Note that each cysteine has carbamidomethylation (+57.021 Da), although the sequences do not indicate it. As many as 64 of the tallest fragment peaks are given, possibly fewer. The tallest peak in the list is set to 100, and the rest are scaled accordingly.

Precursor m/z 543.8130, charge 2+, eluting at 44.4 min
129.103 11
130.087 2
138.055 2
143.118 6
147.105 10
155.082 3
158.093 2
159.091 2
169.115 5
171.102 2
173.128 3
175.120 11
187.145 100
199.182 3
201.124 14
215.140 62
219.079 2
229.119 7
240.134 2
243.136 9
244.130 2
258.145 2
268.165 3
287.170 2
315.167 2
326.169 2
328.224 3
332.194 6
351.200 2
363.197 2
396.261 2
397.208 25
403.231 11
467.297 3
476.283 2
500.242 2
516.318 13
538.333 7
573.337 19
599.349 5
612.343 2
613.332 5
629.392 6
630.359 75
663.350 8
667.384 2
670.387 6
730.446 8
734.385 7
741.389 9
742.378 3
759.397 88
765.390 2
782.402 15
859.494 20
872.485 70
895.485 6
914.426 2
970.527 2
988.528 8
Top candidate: TLIEGPLTSR
Conf.: firm, 99%
Mods: none; Calculated monoisotopic mass: 1085.6081 Da; Bonds covered: 7 of 9; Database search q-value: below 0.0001; Residues whose order the peaks leave open: T1-L2, T8-S9
Interpreted peaks:
175.120: y1
363.197: y3
476.283: y4
573.337: y5
287.170: y5^2
630.359: y6
759.397: y7
872.485: y8
215.140: b2
328.224: b3
158.093: y1-NH3
612.343: y6-H2O
613.332: y6-NH3
741.389: y7-H2O
742.378: y7-NH3
187.145: a2
155.082: internal GP
243.136: internal IE
268.165: internal GPL
397.208: internal IEGP
Probable co-eluting peptide: KPAVAAEDLAM(+15.99)IAGQK (3+, m/z 543.63): y3 332.194, b4 396.261, y4 403.231, b5 467.297, y5 516.318, b6 538.333, y6 663.350, y7 734.385, b8 782.402, b9 895.485

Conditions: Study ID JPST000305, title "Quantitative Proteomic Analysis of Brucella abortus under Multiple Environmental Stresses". The sample is from Brucella abortus. Sample conditions: strain: 104-M; material: cells. Proteolysis was carried out with trypsin. The spectra were recorded on Q Exactive.